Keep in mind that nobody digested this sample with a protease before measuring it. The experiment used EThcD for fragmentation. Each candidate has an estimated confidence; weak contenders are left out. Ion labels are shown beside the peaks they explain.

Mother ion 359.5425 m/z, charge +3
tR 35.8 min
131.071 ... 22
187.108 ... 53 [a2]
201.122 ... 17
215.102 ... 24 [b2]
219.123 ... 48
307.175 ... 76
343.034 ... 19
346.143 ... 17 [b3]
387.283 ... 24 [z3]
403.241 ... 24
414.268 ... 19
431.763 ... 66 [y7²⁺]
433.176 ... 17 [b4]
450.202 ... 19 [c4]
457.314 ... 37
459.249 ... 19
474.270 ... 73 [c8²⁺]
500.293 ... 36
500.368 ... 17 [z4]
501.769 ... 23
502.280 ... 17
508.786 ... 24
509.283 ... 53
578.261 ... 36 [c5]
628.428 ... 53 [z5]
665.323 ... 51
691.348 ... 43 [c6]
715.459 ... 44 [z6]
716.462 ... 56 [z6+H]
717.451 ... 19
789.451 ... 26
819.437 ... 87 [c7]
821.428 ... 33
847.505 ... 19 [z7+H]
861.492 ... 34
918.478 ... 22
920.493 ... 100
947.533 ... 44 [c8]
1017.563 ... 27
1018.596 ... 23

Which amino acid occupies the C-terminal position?
K, that is, lysine.

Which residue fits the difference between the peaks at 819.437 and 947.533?
The observed gap, 128.096, agrees with the residue mass of lysine (K), 128.095.

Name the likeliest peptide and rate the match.
* DVMSQLKKK - 99%

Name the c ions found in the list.
c4, c5, c6, c7 and c8.

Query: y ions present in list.
y7.

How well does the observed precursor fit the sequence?
The calculated m/z equals 359.5426; accordingly, the error equals -0.3 ppm.

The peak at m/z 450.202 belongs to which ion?
Ion c4 is the peak at m/z 450.202: the first 4 residues (DVMS), charge 1+.